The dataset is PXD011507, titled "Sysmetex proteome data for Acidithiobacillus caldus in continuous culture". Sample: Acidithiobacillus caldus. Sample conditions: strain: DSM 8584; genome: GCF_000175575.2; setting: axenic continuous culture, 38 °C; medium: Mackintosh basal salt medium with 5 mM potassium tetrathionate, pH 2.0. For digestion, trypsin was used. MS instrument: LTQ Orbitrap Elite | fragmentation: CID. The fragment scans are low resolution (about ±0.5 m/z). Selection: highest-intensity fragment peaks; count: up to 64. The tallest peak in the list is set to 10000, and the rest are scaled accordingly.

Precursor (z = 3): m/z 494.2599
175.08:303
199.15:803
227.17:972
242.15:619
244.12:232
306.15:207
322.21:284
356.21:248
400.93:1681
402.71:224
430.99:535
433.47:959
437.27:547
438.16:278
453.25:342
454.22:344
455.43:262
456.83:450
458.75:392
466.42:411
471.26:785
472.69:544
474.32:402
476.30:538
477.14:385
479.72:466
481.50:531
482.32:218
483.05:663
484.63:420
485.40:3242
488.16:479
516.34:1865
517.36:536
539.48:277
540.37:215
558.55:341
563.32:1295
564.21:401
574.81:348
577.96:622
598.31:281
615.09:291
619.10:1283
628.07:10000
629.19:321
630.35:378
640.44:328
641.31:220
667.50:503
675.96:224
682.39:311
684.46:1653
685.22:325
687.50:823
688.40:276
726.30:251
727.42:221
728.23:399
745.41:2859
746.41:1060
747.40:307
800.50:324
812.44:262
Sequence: ILEMEPQSLHQR
Match probability: 0.99
PTMs: none | Chemical formula: C63H105N19O20S | Mass error: +5.0 ppm | Explained intensity: 38% | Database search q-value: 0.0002 | Taxon: Acidithiobacillus caldus | Order taken from the database: M4-E5, P6-Q7, S8-Q11
Peak labels: 628.07 is y10++, 684.46 is y11++, 563.32 is y9++, 619.10 is y10-H2O++ or y10-NH3++, 227.17 is b2, 433.47 is y7++, 199.15 is a2, 640.44 is y5, 175.08 is y1, 356.21 is b3